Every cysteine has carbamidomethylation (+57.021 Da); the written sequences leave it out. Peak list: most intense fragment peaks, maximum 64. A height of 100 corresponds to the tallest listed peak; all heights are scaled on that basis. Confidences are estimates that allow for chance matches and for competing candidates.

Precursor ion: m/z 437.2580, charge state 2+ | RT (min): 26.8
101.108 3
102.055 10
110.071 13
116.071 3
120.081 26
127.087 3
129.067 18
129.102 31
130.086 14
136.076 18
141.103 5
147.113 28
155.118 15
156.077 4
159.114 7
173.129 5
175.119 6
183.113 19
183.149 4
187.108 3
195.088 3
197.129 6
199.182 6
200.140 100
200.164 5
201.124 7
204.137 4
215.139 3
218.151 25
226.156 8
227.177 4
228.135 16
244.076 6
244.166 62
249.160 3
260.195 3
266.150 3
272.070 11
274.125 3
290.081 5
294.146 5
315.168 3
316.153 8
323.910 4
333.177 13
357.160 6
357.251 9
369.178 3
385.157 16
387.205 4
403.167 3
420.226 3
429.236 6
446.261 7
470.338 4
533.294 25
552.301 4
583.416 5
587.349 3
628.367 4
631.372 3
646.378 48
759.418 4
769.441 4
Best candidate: NILSLDAK [high, 99%]
Modified residues: none
Molecular formula: C38H68N10O13
Error: +5.4 ppm
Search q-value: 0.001
Order not shown by the fragments: N1-I2
Fragment ions: 200.140 (a2), 646.378 (y6), 129.102 (y1-18), 147.113 (y1), 533.294 (y5), 218.151 (y2), 228.135 (b2), 130.086 (y1-17), 333.177 (y3), 316.153 (y3-17), 446.261 (y4), 201.124 (y2-17), 199.182 (int. IL-28), 429.236 (y4-17), 227.177 (int. IL), 628.367 (y6-18), 101.108 (imm. K), 315.168 (y3-18)
Probably co-isolated: ECLLIPK (2+), giving 244.166 (y2), 290.081 (b2), 357.251 (y3), 403.167 (b3), 470.338 (y4), 583.416 (y5)

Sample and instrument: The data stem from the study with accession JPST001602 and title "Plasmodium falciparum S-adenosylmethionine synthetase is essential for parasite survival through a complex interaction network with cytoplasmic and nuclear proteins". Conditions of this sample: organism: Plasmodium falciparum; strain: NF54; extract: streptavidin pull-down of biotinylated proteins; method: nanoLC-MS/MS Orbitrap Exploris 480 DDA positive mode. The proteins had been digested by trypsin. Fragmented using HCD.